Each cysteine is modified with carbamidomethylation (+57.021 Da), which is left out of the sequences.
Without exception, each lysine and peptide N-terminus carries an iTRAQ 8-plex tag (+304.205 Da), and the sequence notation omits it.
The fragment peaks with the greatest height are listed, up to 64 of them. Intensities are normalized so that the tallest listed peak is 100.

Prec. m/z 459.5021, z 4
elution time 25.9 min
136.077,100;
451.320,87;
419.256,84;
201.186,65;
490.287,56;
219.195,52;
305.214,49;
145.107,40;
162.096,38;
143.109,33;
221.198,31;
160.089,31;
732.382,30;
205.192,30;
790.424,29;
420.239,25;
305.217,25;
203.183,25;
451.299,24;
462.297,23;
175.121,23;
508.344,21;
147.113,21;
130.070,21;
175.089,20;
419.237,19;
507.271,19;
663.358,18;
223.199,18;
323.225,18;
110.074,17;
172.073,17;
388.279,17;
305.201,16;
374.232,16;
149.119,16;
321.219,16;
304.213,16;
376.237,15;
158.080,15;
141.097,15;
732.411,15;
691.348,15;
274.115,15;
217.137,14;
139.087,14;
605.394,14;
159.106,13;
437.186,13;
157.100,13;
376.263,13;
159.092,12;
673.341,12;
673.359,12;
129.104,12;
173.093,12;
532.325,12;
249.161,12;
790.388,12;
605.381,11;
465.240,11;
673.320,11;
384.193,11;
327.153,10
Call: NAAGNFYINDK - 90%
Modified residues: only the fixed ones; Calculated mass: 1833.9835 Da; Error: -2.3 ppm; Matched intensity: 30%; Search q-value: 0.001; Taxon: Felis catus; Neutral mass: 1833.979 Da; Order not fixed by the main ion series: A3-N5, F6-D10
What each peak is: 136.077: immonium Y | 305.214: cleaved tag | 419.256: b1 | 451.320: y1 | 462.297: a2 | 490.287: b2 | 663.358: y3-NH3 | 673.359: y9^2 | 732.382: b5

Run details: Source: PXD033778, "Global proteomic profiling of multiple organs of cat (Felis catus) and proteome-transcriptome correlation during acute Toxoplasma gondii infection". Biological source: Felis catus. The sample: time: 7 days post-infection. Peptides were generated by digestion with trypsin. Measurements were performed with TripleTOF 5600 as the instrument.